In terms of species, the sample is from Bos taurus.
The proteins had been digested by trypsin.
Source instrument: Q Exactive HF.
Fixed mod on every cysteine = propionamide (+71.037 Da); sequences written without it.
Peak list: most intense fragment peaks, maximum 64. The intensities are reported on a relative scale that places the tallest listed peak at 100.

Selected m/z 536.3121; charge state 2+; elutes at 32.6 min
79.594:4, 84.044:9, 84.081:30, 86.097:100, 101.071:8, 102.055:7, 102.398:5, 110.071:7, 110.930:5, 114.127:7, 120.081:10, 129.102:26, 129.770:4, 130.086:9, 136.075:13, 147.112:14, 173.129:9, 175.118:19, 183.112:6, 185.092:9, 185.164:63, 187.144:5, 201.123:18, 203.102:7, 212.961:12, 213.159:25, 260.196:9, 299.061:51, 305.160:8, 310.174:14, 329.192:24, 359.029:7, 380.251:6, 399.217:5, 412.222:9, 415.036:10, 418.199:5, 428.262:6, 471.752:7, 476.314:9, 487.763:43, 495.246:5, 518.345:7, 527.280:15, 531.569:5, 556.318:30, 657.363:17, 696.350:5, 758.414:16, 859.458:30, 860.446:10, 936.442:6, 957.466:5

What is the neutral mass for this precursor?
With 1.00728 as the proton mass, (m/z − 1.00728) × 2 = 1070.610 Da.

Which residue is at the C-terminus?
The residue is arginine (R).

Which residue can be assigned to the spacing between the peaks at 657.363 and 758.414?
A gap of 101.051 fits threonine (T), residue mass 101.048.

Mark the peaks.
y_1 +R (175.118) | y_3 +PG (329.192) | y_4 +V (428.262) | y_6 +GA (556.318) | y_7 +T (657.363) | y_8 +T (758.414) | y_9 +T (859.458) | b_2 +IV (213.159) | a_2 (185.164) | internal VT-28 (173.129) | internal VT-18 (183.112) | internal TT-18 (185.092) | internal VT (201.123) | internal TT (203.102) | Imm-L/I (86.097)

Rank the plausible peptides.
IVTTTGAVPGR, probability 99%

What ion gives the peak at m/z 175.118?
Peak m/z 175.118 -> y_1: the last residue (R), charge 1+.